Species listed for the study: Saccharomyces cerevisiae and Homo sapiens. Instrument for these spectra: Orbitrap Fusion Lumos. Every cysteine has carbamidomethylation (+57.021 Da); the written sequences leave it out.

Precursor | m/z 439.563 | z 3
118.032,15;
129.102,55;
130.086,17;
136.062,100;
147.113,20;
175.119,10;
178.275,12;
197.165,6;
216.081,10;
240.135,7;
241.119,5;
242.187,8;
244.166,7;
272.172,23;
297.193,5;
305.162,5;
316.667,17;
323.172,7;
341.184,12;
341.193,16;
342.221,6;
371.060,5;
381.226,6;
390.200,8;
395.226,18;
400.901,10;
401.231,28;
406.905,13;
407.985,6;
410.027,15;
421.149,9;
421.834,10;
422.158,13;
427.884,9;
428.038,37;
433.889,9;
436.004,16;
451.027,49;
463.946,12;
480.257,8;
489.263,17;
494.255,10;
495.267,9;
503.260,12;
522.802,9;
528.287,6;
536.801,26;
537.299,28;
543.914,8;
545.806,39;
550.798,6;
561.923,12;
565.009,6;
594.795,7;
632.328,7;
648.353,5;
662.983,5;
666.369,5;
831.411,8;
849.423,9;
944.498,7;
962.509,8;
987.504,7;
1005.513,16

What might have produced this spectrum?
KLS[Phospho]ELERPHK
Confidence: firm
Next best: -

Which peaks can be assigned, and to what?
129.10 y1-H2O | 130.09 y1-NH3 | 147.11 y1 | 242.19 b2 | 381.23 y3 | 406.91 p-H3PO4+++ | 433.89 p-NH3+++ | 489.26 y8-H3PO4++ | 536.80 b9-H3PO4++ | 537.30 b9-H3PO4++ 13C | 545.81 y9-H3PO4++ | 594.80 y9++ | 648.35 y5-H2O | 666.37 y5

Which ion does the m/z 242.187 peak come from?
The annotation at m/z 242.187 is b2, which stands for the first 2 residues (KL), charge 1+.

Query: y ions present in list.
y1, y3, y5 and y9.

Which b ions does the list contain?
b2.